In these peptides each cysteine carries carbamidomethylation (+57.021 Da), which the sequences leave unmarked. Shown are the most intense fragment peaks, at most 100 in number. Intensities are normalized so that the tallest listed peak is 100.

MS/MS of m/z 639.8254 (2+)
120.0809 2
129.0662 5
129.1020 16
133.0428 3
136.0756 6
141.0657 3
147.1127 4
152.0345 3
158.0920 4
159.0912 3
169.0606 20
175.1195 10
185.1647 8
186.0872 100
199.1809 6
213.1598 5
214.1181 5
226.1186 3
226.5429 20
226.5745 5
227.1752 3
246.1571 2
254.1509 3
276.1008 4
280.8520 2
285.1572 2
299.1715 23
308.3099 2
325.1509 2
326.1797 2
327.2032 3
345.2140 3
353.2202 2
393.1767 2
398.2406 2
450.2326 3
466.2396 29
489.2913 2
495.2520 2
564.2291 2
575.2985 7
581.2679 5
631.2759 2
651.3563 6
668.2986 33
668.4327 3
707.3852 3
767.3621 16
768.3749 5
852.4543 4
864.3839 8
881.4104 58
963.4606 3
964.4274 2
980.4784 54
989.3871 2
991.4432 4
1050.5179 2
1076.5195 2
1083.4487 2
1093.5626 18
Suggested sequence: GQIVNVSDGYAR (prob. 99%)
Modified residues: none | Error: -0.1 ppm | Bond coverage: 9 of 11 | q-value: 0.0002 | Residues whose order the peaks leave open: G1-Q2, G9-Y10
Ion assignments:
136.0756,Imm-Y
158.0920,a2
169.0606,b2-17
175.1195,y1
185.1647,int. IV-28
186.0872,b2
213.1598,int. IV
214.1181,int. VN
246.1571,y2
299.1715,b3
327.2032,int. IVN
398.2406,b4
466.2396,y4
495.2520,b5-17
581.2679,y5
668.2986,y6
767.3621,y7
864.3839,y8-17
881.4104,y8
963.4606,y9-17
980.4784,y9
1093.5626,y10

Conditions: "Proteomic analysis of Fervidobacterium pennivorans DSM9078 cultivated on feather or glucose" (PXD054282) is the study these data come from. Material from Fervidobacterium pennivorans DSM 9078 was analysed. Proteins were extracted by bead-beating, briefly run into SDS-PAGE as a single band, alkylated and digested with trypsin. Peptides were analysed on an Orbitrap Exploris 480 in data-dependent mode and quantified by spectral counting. Protein digestion was performed with trypsin. Tandem mass spectra were obtained on Orbitrap Exploris 480.